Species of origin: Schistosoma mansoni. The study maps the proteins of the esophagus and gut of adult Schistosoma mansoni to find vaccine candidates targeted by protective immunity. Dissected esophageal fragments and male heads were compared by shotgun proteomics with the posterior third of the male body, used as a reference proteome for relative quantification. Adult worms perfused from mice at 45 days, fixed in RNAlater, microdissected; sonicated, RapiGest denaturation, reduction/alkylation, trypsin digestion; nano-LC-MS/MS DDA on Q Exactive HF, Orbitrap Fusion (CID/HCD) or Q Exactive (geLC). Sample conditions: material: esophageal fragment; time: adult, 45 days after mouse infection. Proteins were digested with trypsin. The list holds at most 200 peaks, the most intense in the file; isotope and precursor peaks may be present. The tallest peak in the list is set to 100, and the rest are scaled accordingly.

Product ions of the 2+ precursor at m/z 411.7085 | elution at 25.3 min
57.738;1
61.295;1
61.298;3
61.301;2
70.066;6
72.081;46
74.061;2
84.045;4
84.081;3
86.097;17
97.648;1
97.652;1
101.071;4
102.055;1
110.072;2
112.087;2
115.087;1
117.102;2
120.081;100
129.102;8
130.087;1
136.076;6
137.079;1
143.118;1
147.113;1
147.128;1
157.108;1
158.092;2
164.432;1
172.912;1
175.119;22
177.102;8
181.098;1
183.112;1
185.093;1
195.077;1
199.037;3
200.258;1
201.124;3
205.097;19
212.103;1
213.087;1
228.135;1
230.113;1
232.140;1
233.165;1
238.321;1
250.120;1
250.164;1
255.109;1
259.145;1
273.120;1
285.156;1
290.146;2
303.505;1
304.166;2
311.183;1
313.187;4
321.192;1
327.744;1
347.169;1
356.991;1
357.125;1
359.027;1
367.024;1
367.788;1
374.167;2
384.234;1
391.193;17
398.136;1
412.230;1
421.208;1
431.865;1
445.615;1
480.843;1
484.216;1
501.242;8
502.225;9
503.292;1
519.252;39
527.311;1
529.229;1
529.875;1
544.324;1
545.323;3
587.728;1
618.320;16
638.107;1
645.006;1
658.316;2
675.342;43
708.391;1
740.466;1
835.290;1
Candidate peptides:
1. FGVQTDR: 99%
Mods: none
Formula: C35H55N11O12
Theoretical neutral mass: 821.4032 Da
Mass error: -0.9 ppm
Backbone bonds with an ion: 6 of 6
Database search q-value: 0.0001
Protein match: Putative cortactin (A0A3Q0KVC0)
Protein's organism: Schistosoma mansoni
Order not shown by the fragments: none
Ion assignments: 72.081 [Imm-V] | 74.061 [Imm-T] | 84.045 [Imm-Q-NH3] | 101.071 [Imm-Q] | 112.087 [Imm-R-NH3] | 120.081 [Imm-F] | 157.108 [y1-H2O] | 158.092 [y1-NH3] | 175.119 [y1] | 177.102 [a2] | 205.097 [b2] | 212.103 [int QT-H2O] | 228.135 [int VQ] | 230.113 [int QT] | 273.120 [y2-NH3] | 285.156 [int GVQ] | 290.146 [y2] | 304.166 [b3] | 374.167 [y3-NH3] | 391.193 [y3] | 501.242 [y4-H2O] | 502.225 [y4-NH3] | 519.252 [y4] | 618.320 [y5] | 658.316 [y6-NH3] | 675.342 [y6]